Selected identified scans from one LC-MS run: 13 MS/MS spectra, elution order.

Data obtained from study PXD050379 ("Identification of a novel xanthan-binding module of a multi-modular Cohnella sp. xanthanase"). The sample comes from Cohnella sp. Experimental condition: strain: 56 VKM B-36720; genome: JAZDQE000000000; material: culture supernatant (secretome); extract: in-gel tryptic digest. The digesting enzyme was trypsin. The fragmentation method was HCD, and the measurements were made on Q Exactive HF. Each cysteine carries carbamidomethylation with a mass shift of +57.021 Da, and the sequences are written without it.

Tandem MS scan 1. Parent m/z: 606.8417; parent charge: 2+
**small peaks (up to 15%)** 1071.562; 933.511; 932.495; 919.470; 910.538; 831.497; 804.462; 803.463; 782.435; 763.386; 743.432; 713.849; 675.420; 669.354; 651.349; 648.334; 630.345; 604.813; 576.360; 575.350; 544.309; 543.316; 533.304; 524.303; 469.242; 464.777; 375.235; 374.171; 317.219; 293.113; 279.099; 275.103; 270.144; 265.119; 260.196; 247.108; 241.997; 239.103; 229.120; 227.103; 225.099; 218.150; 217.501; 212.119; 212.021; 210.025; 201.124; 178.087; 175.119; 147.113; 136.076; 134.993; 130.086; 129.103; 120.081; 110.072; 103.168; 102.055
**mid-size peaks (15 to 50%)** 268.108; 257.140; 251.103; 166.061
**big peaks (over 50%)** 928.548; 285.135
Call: FHPSVNASIIK
ID confidence: 0.99
Alternatives: none found
Chemical formula: C56H89N15O15; Error: +2.1 ppm; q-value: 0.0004; Observed mass: 1211.669 Da
Fragment annotation: [(110.072, "imm H"), (120.081, "imm F"), (129.103, "y1-H2O+"), (130.086, "y1-NH3+"), (147.113, "y1+"), (201.124, "internal-SI"), (257.140, "a2+"), (260.196, "y2+"), (285.135, "b2+"), (464.777, "y9++"), (469.242, "internal-PSVNA"), (524.303, "y10-H2O++"), (533.304, "y10++"), (831.497, "y8+"), (910.538, "y9-H2O+"), (928.548, "y9+")]

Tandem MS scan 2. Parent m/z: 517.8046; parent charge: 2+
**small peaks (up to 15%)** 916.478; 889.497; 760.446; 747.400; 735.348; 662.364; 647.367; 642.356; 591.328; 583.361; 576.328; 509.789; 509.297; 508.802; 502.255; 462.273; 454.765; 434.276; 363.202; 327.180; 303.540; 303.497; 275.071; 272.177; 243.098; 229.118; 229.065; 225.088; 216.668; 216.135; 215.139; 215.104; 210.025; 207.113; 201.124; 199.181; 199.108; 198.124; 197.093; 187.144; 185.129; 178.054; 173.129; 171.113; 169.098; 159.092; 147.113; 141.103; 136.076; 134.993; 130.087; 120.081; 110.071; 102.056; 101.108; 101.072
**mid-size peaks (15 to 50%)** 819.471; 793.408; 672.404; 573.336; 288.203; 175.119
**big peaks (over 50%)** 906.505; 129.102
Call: KSFVGVELR
ID confidence: 0.99
Alternatives: none found
Chemical formula: C47H79N13O13; Error: +2.5 ppm; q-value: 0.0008; Observed mass: 1033.595 Da
Fragment annotation: [(101.108, "a1+"), (102.056, "imm E"), (120.081, "imm F"), (175.119, "y1+"), (198.124, "b2-H2O+"), (199.108, "b2-NH3+"), (216.135, "b2+"), (288.203, "y2+"), (363.202, "b3+"), (434.276, "a4+"), (462.273, "b4+"), (508.802, "prec-H2O++"), (573.336, "y5+"), (672.404, "y6+"), (747.400, "b7+"), (819.471, "y7+"), (906.505, "y8+")]

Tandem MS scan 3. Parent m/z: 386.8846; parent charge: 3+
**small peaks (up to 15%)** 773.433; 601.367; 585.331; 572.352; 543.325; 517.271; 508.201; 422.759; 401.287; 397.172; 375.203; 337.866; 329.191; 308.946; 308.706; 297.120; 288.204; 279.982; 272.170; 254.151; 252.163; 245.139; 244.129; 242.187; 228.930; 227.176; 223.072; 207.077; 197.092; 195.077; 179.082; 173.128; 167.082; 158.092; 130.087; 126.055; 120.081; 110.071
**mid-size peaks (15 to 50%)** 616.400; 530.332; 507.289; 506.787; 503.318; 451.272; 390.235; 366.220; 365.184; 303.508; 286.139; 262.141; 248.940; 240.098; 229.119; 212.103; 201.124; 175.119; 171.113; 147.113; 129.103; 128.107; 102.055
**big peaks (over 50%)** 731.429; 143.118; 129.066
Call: EQGIDLLKDK
ID confidence: 0.99
Alternatives: none found
Chemical formula: C50H87N13O18; Error: +2.4 ppm; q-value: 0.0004; Observed mass: 1157.632 Da
Fragment annotation: [(102.055, "a1+"), (129.103, "y1-H2O+"), (130.087, "y1-NH3+"), (147.113, "y1+"), (240.098, "b2-H2O+"), (244.129, "y2-H2O+"), (252.163, "y4++"), (262.141, "y2+"), (286.139, "internal-GID"), (297.120, "b3-H2O+"), (308.706, "y5++"), (366.220, "y6++"), (390.235, "y3+"), (422.759, "y7++"), (451.272, "y8++"), (503.318, "y4+"), (506.787, "y9-NH3++"), (507.289, "y9-NH3++ isotope"), (616.400, "y5+"), (731.429, "y6+")]

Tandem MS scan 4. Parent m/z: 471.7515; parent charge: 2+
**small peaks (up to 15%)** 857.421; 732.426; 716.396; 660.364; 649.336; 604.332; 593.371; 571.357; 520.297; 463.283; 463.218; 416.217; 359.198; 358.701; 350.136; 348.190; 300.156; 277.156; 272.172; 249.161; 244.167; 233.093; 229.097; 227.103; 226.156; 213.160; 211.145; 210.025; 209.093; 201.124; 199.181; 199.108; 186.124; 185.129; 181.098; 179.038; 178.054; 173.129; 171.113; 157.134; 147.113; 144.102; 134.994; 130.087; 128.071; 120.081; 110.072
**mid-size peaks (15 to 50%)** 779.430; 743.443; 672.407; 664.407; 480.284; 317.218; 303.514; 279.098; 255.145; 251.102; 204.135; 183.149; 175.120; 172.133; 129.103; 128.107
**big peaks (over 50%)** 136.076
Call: YDAIYIGK
ID confidence: 0.99
Alternatives: none found
Chemical formula: C45H67N9O13; Error: +2.8 ppm; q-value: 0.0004; Observed mass: 941.488 Da
Fragment annotation: [(129.103, "y1-H2O+"), (130.087, "y1-NH3+"), (136.076, "imm Y"), (147.113, "y1+"), (186.124, "y2-H2O+"), (204.135, "y2+"), (251.102, "a2+"), (279.098, "b2+"), (300.156, "internal-DAI"), (317.218, "y3+"), (348.190, "internal-AIY"), (350.136, "b3+"), (463.218, "b4+"), (480.284, "y4+"), (593.371, "y5+"), (664.407, "y6+"), (779.430, "y7+")]

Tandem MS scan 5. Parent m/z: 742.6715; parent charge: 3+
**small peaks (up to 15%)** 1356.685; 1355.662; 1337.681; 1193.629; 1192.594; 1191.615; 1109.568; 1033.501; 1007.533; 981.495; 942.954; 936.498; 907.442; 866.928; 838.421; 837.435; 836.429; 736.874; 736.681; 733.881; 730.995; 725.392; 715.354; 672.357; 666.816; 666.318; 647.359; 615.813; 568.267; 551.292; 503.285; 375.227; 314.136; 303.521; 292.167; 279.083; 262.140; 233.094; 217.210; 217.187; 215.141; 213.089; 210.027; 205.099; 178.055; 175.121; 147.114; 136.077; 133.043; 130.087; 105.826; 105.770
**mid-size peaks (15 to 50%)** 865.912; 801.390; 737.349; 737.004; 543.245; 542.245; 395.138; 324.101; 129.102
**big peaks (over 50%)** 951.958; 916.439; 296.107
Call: CYATEEELEAEREEQLAR
ID confidence: 0.99
Alternatives: none found
Chemical formula: C91H144N26O37S; Error: +0.9 ppm; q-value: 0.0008; Observed mass: 2224.993 Da
Fragment annotation: [(133.043, "a1+"), (136.077, "imm Y"), (175.121, "y1+"), (296.107, "a2+"), (324.101, "b2+"), (395.138, "b3+"), (551.292, "y9++"), (615.813, "y10++"), (672.357, "y11++"), (736.681, "prec-H2O+++"), (736.874, "y12++"), (737.004, "prec-NH3+++"), (801.390, "y13++"), (865.912, "y14++"), (907.442, "y15-H2O++"), (916.439, "y15++"), (942.954, "y16-H2O++"), (951.958, "y16++"), (1033.501, "y17++")]

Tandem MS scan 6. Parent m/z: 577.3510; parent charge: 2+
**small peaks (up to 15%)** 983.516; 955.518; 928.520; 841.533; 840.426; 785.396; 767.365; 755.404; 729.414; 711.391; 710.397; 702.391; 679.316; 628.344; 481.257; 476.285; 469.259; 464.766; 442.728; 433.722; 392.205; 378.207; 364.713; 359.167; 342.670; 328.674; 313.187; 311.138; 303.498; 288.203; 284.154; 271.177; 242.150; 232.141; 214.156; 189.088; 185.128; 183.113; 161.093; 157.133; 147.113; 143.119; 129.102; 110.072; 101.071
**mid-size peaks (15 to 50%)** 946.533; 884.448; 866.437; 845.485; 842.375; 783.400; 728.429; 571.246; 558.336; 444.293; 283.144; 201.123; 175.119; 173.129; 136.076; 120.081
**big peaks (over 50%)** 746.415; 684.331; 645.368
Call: LAQLPNVVATK
ID confidence: 0.90
Alternatives: none found
Chemical formula: C52H92N14O15; Error: +0.7 ppm; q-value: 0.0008; Observed mass: 1152.687 Da
Fragment annotation: [(101.071, "imm Q"), (129.102, "y1-H2O+"), (147.113, "y1+"), (157.133, "a2+"), (185.128, "b2+"), (313.187, "b3+"), (476.285, "y9-H2O++"), (728.429, "y7+")]

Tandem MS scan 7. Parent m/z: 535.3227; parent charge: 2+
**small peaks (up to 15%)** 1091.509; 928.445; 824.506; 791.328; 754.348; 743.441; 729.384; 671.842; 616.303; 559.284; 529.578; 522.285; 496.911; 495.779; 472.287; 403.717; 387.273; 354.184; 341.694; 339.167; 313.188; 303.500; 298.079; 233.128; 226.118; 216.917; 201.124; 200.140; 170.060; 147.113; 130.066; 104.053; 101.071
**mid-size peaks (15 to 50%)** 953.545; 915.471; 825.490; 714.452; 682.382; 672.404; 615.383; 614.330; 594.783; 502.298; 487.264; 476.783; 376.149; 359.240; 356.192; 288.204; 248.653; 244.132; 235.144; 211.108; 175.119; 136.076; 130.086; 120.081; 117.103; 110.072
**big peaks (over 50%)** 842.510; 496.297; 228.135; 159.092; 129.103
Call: VQQVLDVIR
ID confidence: 0.99
Alternatives: none found
Chemical formula: C47H84N14O14; Error: +1.6 ppm; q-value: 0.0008; Observed mass: 1068.631 Da
Fragment annotation: [(101.071, "imm Q"), (175.119, "y1+"), (200.140, "a2+"), (211.108, "b2-NH3+"), (228.135, "b2+"), (288.204, "y2+"), (339.167, "b3-NH3+"), (356.192, "b3+"), (387.273, "y3+"), (476.783, "y8-H2O++"), (502.298, "y4+"), (615.383, "y5+"), (714.452, "y6+"), (824.506, "y7-H2O+"), (825.490, "y7-NH3+"), (842.510, "y7+"), (953.545, "y8-NH3+")]

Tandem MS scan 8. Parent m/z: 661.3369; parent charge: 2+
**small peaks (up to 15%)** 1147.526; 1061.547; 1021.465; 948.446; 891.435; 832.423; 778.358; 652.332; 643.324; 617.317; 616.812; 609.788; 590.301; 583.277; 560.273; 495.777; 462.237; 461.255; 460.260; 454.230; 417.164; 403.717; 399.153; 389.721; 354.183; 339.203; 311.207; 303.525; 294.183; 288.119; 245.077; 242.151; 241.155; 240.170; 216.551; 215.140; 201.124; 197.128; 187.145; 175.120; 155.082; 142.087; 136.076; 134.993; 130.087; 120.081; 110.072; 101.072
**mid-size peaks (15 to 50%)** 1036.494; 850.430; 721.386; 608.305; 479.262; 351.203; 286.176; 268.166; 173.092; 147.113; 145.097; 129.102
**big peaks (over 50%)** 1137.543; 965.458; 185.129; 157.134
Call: ALTADEIEQGFK
ID confidence: 0.99
Alternatives: none found
Chemical formula: C58H92N14O21; Error: +2.3 ppm; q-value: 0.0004; Observed mass: 1320.659 Da
Fragment annotation: [(101.072, "imm Q"), (120.081, "imm F"), (129.102, "y1-H2O+"), (130.087, "y1-NH3+"), (145.097, "internal-TA-CO"), (147.113, "y1+"), (155.082, "internal-TA-H2O"), (157.134, "a2+"), (173.092, "internal-TA"), (185.129, "b2+"), (187.145, "internal-LT-CO"), (197.128, "internal-LT-H2O"), (215.140, "internal-LT"), (245.077, "internal-DE"), (268.166, "b3-H2O+"), (286.176, "b3+"), (288.119, "internal-TAD"), (294.183, "y2+"), (339.203, "b4-H2O+"), (351.203, "y3+"), (417.164, "internal-TADE"), (454.230, "b5-H2O+"), (461.255, "y4-H2O+"), (462.237, "y4-NH3+"), (479.262, "y4+"), (560.273, "y10-H2O++"), (583.277, "b6-H2O+"), (608.305, "y5+"), (616.812, "y11-H2O++"), (617.317, "y11-H2O++ isotope"), (652.332, "prec-H2O++"), (721.386, "y6+"), (832.423, "y7-H2O+"), (850.430, "y7+"), (965.458, "y8+"), (1036.494, "y9+"), (1137.543, "y10+")]

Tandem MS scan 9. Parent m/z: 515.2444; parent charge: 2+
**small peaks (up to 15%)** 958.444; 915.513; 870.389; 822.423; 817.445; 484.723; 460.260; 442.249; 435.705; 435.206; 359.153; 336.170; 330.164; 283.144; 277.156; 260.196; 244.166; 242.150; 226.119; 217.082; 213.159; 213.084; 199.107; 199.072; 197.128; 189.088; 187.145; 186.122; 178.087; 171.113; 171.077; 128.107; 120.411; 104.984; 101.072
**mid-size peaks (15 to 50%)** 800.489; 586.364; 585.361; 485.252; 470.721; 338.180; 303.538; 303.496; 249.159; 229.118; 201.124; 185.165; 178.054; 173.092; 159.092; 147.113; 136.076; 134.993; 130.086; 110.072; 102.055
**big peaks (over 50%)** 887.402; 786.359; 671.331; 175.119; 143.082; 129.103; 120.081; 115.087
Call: AATDWFYR
ID confidence: 0.99
Alternatives: none found
Chemical formula: C49H64N12O13; Error: +2.6 ppm; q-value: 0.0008; Observed mass: 1028.474 Da
Fragment annotation: [(115.087, "a2+"), (120.081, "imm F"), (136.076, "imm Y"), (143.082, "b2+"), (159.092, "imm W"), (173.092, "internal-AT"), (175.119, "y1+"), (189.088, "internal-TD-CO"), (199.072, "internal-TD-H2O"), (217.082, "internal-TD"), (226.119, "b3-H2O+"), (336.170, "y4++"), (338.180, "y2+"), (359.153, "b4+"), (435.206, "y6-H2O++"), (435.705, "y6-H2O++ isotope"), (470.721, "y7-H2O++"), (485.252, "y3+"), (671.331, "y4+"), (786.359, "y5+"), (887.402, "y6+"), (958.444, "y7+")]

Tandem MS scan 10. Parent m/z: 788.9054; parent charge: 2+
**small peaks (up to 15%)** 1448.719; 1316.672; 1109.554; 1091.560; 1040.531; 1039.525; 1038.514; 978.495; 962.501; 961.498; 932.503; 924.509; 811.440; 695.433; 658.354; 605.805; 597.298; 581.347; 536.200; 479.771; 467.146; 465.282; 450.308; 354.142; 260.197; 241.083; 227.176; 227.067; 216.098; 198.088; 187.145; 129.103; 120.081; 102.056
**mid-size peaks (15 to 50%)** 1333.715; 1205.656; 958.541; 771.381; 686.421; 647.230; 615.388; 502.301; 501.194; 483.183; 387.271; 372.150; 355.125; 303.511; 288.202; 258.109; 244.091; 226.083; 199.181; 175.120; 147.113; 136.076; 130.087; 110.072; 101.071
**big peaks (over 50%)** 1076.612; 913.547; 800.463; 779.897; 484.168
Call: QDQEYINALDVLR
ID confidence: 0.99
Alternatives: none found
Chemical formula: C68H109N19O24; Error: +4.4 ppm; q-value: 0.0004; Observed mass: 1575.796 Da
Fragment annotation: [(101.071, "a1+"), (102.056, "imm E"), (136.076, "imm Y"), (175.120, "y1+"), (216.098, "a2+"), (226.083, "b2-H2O+"), (227.067, "b2-NH3+"), (244.091, "b2+"), (258.109, "internal-QE"), (288.202, "y2+"), (354.142, "b3-H2O+"), (355.125, "b3-NH3+"), (372.150, "b3+"), (387.271, "y3+"), (483.183, "b4-H2O+"), (484.168, "b4-NH3+"), (501.194, "b4+"), (502.301, "y4+"), (536.200, "internal-DQEY"), (615.388, "y5+"), (647.230, "b5-NH3+"), (658.354, "y11-H2O++"), (686.421, "y6+"), (779.897, "prec-H2O++"), (800.463, "y7+"), (913.547, "y8+"), (1076.612, "y9+"), (1205.656, "y10+"), (1316.672, "y11-NH3+"), (1333.715, "y11+"), (1448.719, "y12+")]

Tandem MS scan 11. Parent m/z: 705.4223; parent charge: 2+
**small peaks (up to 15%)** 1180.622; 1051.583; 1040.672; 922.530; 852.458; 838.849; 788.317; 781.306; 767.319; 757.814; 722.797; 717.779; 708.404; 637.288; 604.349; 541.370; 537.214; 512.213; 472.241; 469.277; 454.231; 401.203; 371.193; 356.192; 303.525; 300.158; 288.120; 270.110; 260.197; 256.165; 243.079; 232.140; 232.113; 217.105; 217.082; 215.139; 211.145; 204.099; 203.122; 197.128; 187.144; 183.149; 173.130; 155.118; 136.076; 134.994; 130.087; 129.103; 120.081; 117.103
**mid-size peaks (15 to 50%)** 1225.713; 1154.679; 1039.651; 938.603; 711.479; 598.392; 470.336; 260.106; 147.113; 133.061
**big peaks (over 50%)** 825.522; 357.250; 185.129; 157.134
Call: ALADTINLGALPLK
ID confidence: 0.99
Alternatives: none found
Chemical formula: C64H112N16O19; Error: +0.8 ppm; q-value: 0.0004; Observed mass: 1408.830 Da
Fragment annotation: [(129.103, "y1-H2O+"), (130.087, "y1-NH3+"), (147.113, "y1+"), (157.134, "a2+"), (183.149, "internal-LP-CO"), (185.129, "b2+"), (187.144, "internal-TI-CO"), (197.128, "internal-TI-H2O"), (211.145, "internal-LP"), (215.139, "internal-TI"), (217.082, "internal-DT"), (256.165, "b3+"), (260.197, "y2+"), (270.110, "internal-ADT-H2O"), (288.120, "internal-ADT"), (300.158, "internal-LAD"), (356.192, "internal-NLGA"), (357.250, "y3+"), (371.193, "b4+"), (401.203, "internal-LADT"), (454.231, "b5-H2O+"), (470.336, "y4+"), (472.241, "b5+"), (541.370, "y5+"), (598.392, "y6+"), (604.349, "y12-H2O++"), (711.479, "y7+"), (825.522, "y8+"), (938.603, "y9+"), (1039.651, "y10+"), (1154.679, "y11+"), (1225.713, "y12+")]

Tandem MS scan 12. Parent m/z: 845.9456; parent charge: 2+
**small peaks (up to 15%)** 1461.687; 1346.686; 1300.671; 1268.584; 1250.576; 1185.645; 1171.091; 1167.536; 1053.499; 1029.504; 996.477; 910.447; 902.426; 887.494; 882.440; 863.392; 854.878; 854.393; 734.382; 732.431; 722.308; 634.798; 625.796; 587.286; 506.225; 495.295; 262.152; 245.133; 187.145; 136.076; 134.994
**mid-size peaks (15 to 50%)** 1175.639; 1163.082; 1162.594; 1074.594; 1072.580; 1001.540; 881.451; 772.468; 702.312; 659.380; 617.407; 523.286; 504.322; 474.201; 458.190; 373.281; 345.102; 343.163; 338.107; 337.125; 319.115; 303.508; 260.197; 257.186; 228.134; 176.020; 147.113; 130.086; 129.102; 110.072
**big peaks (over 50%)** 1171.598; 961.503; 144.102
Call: LNYDLANDLGNLLSR
ID confidence: 0.90
Alternatives: none found
Chemical formula: C73H119N21O25; Error: +4.8 ppm; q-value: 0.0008; Observed mass: 1689.877 Da
Fragment annotation: [(136.076, "imm Y"), (228.134, "b2+"), (262.152, "y2+"), (506.225, "b4+"), (659.380, "y6+"), (772.468, "y7+"), (887.494, "y8+"), (1001.540, "y9+"), (1072.580, "y10+"), (1185.645, "y11+"), (1300.671, "y12+")]

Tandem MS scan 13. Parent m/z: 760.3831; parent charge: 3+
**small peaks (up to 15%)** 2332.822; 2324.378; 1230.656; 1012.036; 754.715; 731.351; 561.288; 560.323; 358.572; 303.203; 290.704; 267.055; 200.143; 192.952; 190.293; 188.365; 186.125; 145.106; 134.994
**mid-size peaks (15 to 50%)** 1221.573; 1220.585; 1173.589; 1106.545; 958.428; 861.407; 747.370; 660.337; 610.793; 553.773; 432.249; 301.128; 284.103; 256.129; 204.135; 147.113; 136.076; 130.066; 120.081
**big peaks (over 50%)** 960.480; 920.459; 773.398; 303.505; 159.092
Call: RPDYIGAFWNVVNWEEVGK
ID confidence: 0.99
Alternatives: none found
Chemical formula: C107H151N27O29; Error: +4.5 ppm; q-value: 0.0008; Observed mass: 2278.127 Da
Fragment annotation: [(120.081, "imm F"), (136.076, "imm Y"), (147.113, "y1+"), (159.092, "imm W"), (186.125, "y2-H2O+"), (204.135, "y2+"), (301.128, "internal-WN"), (303.203, "y3+"), (432.249, "y4+"), (553.773, "b9++"), (561.288, "y5+"), (610.793, "b10++"), (660.337, "b11++"), (747.370, "y6+"), (754.715, "prec-NH3+++"), (773.398, "b7+"), (861.407, "y7+"), (920.459, "b8+"), (960.480, "y8+"), (1106.545, "b9+"), (1173.589, "y10+"), (1220.585, "b10+")]